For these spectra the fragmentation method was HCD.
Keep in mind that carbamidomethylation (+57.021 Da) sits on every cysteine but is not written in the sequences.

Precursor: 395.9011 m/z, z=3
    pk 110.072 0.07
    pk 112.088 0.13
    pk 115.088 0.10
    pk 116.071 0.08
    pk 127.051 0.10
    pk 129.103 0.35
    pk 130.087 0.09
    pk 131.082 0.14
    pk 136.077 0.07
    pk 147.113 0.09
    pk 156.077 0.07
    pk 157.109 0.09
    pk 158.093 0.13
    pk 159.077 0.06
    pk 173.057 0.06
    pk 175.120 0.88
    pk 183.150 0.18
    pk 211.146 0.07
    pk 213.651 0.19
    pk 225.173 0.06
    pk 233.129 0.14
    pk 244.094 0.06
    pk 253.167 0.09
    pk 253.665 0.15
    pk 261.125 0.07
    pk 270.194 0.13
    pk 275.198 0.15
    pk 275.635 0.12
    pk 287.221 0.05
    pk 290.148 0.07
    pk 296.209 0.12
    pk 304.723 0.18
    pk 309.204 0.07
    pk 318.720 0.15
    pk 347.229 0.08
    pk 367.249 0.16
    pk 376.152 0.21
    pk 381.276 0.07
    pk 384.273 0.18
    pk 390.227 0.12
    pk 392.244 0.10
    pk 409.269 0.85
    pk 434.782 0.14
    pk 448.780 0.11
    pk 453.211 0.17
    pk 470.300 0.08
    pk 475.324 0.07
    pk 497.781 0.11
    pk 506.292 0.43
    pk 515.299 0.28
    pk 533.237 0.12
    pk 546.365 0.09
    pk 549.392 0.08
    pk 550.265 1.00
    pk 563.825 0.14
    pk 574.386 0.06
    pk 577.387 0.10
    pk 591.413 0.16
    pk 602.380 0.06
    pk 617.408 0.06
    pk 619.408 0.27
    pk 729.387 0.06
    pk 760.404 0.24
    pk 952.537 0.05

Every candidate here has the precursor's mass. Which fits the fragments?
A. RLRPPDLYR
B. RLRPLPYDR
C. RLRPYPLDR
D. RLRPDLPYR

B: RLRPLPYDR. Totals of matched b and y ions: 6 for A, 13 for B, 8 for C and 6 for D.

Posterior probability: 99%
Fragment ions:
y1+ 175.120
y2+ 290.148
y3+ 453.211
y4+ 550.265
y4++ 275.635
y6+ 760.404
y8++ 515.299
b2+ 270.194
b3++ 213.651
b5++ 318.720
b6++ 367.249
b7++ 448.780
b8++ 506.292
y1-H2O+ 157.109
y1-NH3+ 158.093
y4-NH3+ 533.237
b2-NH3+ 253.167
b3-NH3+ 409.269
b4-NH3++ 253.665
b5-NH3+ 619.408
b8-NH3++ 497.781
precursor-NH3+++ 390.227
internal-PL-CO 183.150
internal-PL 211.146
internal-PY-CO 233.129
internal-PY 261.125
internal-PYD 376.152
immonium R-NH3 112.088
immonium Y 136.077